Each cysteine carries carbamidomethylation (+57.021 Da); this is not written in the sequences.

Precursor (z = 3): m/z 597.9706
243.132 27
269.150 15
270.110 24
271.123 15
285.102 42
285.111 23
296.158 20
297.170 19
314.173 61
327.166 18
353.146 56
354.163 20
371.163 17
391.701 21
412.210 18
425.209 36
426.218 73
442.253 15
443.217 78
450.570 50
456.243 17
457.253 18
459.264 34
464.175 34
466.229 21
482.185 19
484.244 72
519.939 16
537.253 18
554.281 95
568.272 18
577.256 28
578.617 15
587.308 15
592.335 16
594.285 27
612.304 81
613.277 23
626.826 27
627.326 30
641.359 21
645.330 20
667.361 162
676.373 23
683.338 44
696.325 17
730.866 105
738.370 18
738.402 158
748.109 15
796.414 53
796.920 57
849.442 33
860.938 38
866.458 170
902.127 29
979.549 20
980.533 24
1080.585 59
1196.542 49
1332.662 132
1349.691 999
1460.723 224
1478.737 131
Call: AELEPGDTLQAIQNHR
P(correct): 0.99
Could also be: -
Modified residues: none; Chemical formula: C75H122N24O27; Theoretical neutral mass: 1790.8911 Da; Intensity explained: 76%; Bond coverage: 12 of 15; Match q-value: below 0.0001; Taxon: Caulobacter vibrioides; Precursor neutral mass: 1790.890 Da; Stretches of unproven order: G6-D7, N14-R16
Marked peaks:
426.218  y3
554.281  y4
667.361  y5
738.402  y6
866.458  y7
979.549  y8
1080.585  y9
626.826  y11^2+
1349.691  y12
1478.737  y13
796.414  y14^2+
860.938  y15^2+
314.173  b3
443.217  b4
537.253  y4-NH3
849.442  y7-NH3
1332.662  y12-NH3
1460.723  y13-H2O
730.866  y13-H2O^2+
296.158  b3-H2O
425.209  b4-H2O
270.110  int PGD
484.244  int PGDTL
612.304  int PGDTLQ
627.326  y11^2+ iso1
796.920  y14^2+ iso1

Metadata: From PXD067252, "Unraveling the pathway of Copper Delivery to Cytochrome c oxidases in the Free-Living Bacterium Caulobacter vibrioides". The material is from Caulobacter vibrioides NA1000. Digestion: trypsin. The measurements were made on timsTOF Pro.